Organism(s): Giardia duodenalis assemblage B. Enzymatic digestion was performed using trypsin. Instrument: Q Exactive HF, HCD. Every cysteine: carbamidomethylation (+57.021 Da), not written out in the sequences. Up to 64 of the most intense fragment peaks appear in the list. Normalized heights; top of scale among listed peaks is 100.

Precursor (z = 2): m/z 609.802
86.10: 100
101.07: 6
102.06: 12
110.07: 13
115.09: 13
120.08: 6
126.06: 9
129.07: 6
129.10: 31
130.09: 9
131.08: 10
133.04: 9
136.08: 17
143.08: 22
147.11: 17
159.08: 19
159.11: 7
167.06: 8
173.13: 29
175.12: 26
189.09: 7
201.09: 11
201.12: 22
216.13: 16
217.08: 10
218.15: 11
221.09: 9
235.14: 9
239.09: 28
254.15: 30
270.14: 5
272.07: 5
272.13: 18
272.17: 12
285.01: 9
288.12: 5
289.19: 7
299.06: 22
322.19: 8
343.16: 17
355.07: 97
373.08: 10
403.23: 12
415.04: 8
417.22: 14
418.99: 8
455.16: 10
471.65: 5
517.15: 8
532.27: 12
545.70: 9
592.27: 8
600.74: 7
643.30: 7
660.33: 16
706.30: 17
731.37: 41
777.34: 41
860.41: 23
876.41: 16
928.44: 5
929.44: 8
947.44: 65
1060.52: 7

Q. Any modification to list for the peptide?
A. No.

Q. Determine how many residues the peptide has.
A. Residues: 12.

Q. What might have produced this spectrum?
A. ASLSEAQENAAK
Certainty: high
Not ruled out: none found

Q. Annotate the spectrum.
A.
147.11 → y1 +K
218.15 → y2 +A
289.19 → y3 +A
403.23 → y4 +N
532.27 → y5 +E
660.33 → y6 +Q
731.37 → y7 +A
860.41 → y8 +E
947.44 → y9 +S
1060.52 → y10 +L
159.08 → b2 +AS
129.10 → y1-18
130.09 → y1-17
201.12 → y2-17
643.30 → y6-17
929.44 → y9-18
254.15 → b3-18
131.08 → a2
288.12 → internal SEA
86.10 → immonium L/I
101.07 → immonium Q
102.06 → immonium E
Another precursor seems to contribute: AAEAVASEDEAR (2+), giving b2 143.08, y1 175.12, b3 272.13, b4 343.16, y6 706.30, y7 777.34, y8 876.41